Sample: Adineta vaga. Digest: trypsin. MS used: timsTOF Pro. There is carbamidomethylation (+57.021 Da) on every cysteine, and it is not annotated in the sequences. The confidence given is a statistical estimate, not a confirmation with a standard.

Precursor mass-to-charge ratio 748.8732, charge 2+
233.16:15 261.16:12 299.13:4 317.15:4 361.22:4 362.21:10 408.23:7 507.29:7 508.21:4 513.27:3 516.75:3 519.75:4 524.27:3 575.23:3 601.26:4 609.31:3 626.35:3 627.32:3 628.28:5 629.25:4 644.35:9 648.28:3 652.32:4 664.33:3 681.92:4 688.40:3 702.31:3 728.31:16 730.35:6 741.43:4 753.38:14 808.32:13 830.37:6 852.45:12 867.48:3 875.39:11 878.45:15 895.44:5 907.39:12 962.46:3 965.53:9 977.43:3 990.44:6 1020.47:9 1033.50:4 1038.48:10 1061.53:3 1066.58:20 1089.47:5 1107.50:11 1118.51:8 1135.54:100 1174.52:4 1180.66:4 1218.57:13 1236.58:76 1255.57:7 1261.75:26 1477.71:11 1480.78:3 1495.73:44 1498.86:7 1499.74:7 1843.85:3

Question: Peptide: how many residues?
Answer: Peptide length = 12 residues.

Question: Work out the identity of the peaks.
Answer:
408.23	y3
507.29	y4
644.35	y5
878.45	y7
1038.48	y8
519.75	y8++
1135.54	y9
261.16	b2
362.21	b3
990.44	b8
1236.58	b10
627.32	y5-NH3
1020.47	y8-H2O
1118.51	y9-NH3
1218.57	b10-H2O
233.16	a2
962.46	a8
629.25	internal-PCSFH
728.31	internal-PCSFHV

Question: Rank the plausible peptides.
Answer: FITPCSFHVFNK (very strong)